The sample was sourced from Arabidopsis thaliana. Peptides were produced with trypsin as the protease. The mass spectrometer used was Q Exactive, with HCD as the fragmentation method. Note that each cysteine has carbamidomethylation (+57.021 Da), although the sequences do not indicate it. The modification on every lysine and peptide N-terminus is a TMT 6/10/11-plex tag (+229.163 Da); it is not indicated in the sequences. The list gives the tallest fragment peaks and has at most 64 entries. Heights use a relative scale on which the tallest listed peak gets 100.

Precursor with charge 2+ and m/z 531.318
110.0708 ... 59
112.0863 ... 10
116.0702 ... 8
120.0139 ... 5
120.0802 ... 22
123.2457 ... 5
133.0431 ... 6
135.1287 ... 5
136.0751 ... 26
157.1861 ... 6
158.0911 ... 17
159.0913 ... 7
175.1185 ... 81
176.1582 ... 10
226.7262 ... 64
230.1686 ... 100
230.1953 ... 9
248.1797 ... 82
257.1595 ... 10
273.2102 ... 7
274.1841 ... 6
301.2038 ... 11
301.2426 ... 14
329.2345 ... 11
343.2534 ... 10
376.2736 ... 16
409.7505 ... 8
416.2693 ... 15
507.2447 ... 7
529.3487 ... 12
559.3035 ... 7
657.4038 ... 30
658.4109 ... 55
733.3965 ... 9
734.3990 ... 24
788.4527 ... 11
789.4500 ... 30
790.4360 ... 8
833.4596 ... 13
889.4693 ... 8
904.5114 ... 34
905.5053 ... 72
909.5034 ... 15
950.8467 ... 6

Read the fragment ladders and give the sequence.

The precursor ion (m/z 531.318, charge 2+) has a neutral mass of 1060.621 Da.

Stepping through the y ions from the C-terminus, beginning from water plus a proton (19.018):
y1 175.1185: +156.1007 = R
y2 274.1841: +99.0656 = V
y 733.3965: +459.2124 = a stretch of undetermined residues
MH+ exceeds the last y ion by 328.23, corresponding to V with the terminal +229.16

Stepping through the b ions from the N-terminus, beginning from a proton (1.007):
b1 329.2345: +328.2272 = V with the terminal +229.16
b2 416.2693: +87.0348 = S
b3 529.3487: +113.0794 = L/I
b4 657.4038: +128.0551 = Q
b5 788.4527: +131.0489 = M
The gap from the last b ion to the whole peptide (MH+, less water) is 255.17, which corresponds to tentatively R + V, order unknown

Record: peptide VSLQMVR, matched; mass 1060.627 Da, calculated. The steps do not tell L from I, so the letters chosen there are not shown by the ladders.

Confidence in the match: confident, 99%
Peak identities:
| m/z | ion |
|---|---|
| 112.0863 | immonium R-NH3 |
| 158.0911 | y1-NH3+ |
| 175.1185 | y1+ |
| 230.1686 | whole tag |
| 257.1595 | y2-NH3+ |
| 274.1841 | y2+ |
| 301.2426 | a1+ |
| 329.2345 | b1+ |
| 416.2693 | b2+ |
| 529.3487 | b3+ |
| 657.4038 | b4+ |
| 733.3965 | y6+ |
| 788.4527 | b5+ |